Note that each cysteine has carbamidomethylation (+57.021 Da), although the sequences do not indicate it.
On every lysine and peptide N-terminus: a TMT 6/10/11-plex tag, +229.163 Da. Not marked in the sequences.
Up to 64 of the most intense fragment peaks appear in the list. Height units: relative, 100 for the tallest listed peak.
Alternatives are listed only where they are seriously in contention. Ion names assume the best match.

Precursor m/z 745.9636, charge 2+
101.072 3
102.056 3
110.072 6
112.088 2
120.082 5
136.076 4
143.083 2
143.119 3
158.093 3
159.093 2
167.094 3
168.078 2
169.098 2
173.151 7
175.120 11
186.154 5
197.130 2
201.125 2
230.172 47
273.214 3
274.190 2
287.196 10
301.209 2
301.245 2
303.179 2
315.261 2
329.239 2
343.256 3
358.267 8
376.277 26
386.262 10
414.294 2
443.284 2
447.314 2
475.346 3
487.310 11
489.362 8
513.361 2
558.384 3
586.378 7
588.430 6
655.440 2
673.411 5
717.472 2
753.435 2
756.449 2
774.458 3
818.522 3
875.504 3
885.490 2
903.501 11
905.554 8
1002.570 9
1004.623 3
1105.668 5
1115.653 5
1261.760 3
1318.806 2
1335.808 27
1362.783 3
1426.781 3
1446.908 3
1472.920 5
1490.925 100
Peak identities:
| m/z | ion |
|---|---|
| 1490.925 | p |
| 230.172 | cleaved tag |
| 376.277 | y1 |
| 487.310 | b3 |
| 903.501 | b7 |
| 386.262 | b2 |
| 287.196 | b1 |
| 1002.570 | b8 |
| 489.362 | y2 |
| 905.554 | y6 |
| 358.267 | a2 |
| 586.378 | b4 |
| 588.430 | y3 |
| 1105.668 | y8 |
| 1115.653 | b9 |
| 673.411 | b5 |
| 774.458 | b6 |
| 818.522 | y5 |
| 1004.623 | y7 |
| 102.056 | Imm-E |
| 558.384 | a4 |
| 875.504 | a7 |
| 717.472 | y4 |
| 756.449 | b6-H2O |
| 885.490 | b7-H2O |
Candidate: GVTVSTEVIK (high, 99%)
Mods: only the fixed ones; Molecular formula: C61[13C]8H121N13[15N]2O20; Calculated monoisotopic mass: 1489.9121 Da; Precursor mass error: +0.3 ppm; Intensity explained: 68%; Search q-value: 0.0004; Protein match: Putative transcriptional regulator (Ypuh-like) (scpB, Q0K9B5); Residues: 114-123; Protein's organism: Cupriavidus necator; Observed mass: 1489.913 Da

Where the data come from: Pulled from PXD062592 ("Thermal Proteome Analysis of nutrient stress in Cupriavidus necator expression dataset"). Material from Cupriavidus necator H16 was analysed. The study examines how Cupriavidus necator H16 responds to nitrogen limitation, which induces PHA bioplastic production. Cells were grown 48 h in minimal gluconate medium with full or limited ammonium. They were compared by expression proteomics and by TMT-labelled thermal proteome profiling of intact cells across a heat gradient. Experimental condition: strain: H16; material: cells. The proteins were cleaved with trypsin. The experiment used Q Exactive as its mass spectrometer. The peak lists were processed by MaxQuant, which moves fragments of known charge to their 1+ m/z.